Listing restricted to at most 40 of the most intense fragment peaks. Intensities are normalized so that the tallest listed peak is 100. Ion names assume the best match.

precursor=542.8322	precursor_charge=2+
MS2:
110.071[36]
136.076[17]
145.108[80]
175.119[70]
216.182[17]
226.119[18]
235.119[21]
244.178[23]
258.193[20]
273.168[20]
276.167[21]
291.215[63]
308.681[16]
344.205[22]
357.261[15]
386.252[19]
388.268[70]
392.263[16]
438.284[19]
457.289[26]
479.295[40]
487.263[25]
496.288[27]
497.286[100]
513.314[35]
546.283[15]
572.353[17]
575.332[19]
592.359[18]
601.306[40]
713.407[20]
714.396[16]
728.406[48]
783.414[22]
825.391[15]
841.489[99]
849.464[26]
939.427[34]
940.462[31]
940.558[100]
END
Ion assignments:
* 175.119 = y1
* 513.314 = y4
* 728.406 = y6
* 841.489 = y7
* 244.178 = b1
* 357.261 = b2
* 572.353 = b4
* 496.288 = y4-NH3
* 216.182 = a1
* 145.108 = intact tag
Putative peptide: (itraq4)-VLSQPQLR [very high, 98%]
Modifications: an iTRAQ 4-plex tag on the N-terminus; Chemical formula: C45[13C]3H85N14[15N]O13; Calculated mass: 1083.6522 Da; Explained intensity: 32%; Backbone bonds with an ion: 4 of 7; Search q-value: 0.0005; From protein: Vacuolar protein sorting-associated protein 52 homolog (Vps52, Q8C754)

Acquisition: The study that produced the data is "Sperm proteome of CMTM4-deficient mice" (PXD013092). Sample organism: Mus musculus. Recorded for this sample: material: sperm; itraq mix: Cmtm4 knockout and wild type. Digestion of the proteins employed trypsin. Instrument = Q Exactive.